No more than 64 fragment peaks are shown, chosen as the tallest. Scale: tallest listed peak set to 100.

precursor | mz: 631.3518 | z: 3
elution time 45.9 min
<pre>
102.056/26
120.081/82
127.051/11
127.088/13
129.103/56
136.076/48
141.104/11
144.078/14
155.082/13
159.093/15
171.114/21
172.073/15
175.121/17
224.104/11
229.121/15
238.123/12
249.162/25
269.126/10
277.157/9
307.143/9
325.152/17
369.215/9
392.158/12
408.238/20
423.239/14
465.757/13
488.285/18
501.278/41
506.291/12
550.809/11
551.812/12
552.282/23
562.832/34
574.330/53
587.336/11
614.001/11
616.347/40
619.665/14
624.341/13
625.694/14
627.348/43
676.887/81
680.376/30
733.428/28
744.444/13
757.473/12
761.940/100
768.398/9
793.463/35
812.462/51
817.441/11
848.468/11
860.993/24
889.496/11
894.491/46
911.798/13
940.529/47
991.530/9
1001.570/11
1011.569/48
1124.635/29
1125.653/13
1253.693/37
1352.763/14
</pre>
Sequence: NGPTGLVELAFLKEFTR, probability 0.99
PTMs: none | Chemical formula: C87H138N22O25 | Mass error: +7.0 ppm | From protein: Replicative DNA helicase (SAMN02745219_00818, A0A1M6D4N8) | Neutral mass: 1891.034 Da
Peak labels: y13^2+ at 761.940, imm(F) at 120.081, y11^2+ at 676.887, y15^3+ at 574.330, y14^2+ at 812.462, y8 at 1011.569, y7 at 940.529, y10^2+ at 627.348, y10 at 1253.693, y6 at 793.463, y9^2+ at 562.832, y5 at 680.376, y12^2+ at 733.428, imm(E) at 102.056, y15^2+ at 860.993, y4 at 552.282, int. GL at 171.114, y1 at 175.121, b2 at 172.073, int. VE at 229.121, y3 at 423.239, a2 at 144.078, y11 at 1352.763, int. GP-CO at 127.088, int. GP at 155.082, y8^2+ at 506.291, y16^2+ at 889.496, b3 at 269.126, int. PTGL at 369.215, b8 at 768.398

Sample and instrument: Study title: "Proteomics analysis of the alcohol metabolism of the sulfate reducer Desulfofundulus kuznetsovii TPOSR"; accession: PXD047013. Sample: Desulfofundulus sp. TPOSR. Sample details: strain: TPOSR (DSM 110707); genome: GCF_011393055.1; material: cells; treatment: lactate (20 mM) as electron donor; time: mid-exponential phase. Proteolysis: trypsin. The instrument was Orbitrap Exploris 480, and the fragmentation method was HCD.